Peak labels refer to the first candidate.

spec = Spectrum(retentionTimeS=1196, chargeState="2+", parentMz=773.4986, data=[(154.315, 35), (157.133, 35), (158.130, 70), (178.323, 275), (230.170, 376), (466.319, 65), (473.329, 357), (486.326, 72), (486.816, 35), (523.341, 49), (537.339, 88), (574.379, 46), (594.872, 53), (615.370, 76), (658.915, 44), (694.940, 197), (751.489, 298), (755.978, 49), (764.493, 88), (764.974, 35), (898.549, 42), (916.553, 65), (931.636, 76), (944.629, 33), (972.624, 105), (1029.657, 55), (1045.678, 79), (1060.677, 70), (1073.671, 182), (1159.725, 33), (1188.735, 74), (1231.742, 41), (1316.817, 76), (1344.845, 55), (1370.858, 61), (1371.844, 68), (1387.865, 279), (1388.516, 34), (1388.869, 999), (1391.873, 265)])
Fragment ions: 473.33 -> y2 +PK(tmt) | 574.38 -> y3 +T | 931.64 -> y4 +K(tmt) | 466.32 -> y4(2+) | 1060.68 -> y5 +E | 1188.74 -> y6 +Q | 594.87 -> y6(2+) | 486.33 -> b2 +(tmt)-KQ | 615.37 -> b3 +E | 972.62 -> b4 +K(tmt) | 486.82 -> b4(2+) | 1073.67 -> b5 +T | 537.34 -> b5(2+) | 944.63 -> a4 | 1045.68 -> a5 | 764.49 -> prec-H2O(2+) | 230.17 -> whole tag
Candidate: (tmt)-KQEK(tmt)TPK(tmt) - uncertain; else K(tmt)QEK(tmt)TPK(tmt) - outside chance
The fragments leave the site open.

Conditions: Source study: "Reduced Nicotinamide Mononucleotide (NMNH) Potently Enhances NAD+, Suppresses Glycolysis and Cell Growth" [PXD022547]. Sample species: Homo sapiens. The sample: material: cultured cells. Proteolysis was carried out with trypsin. MS2 spectra: HCD, acquired on Orbitrap Fusion Lumos.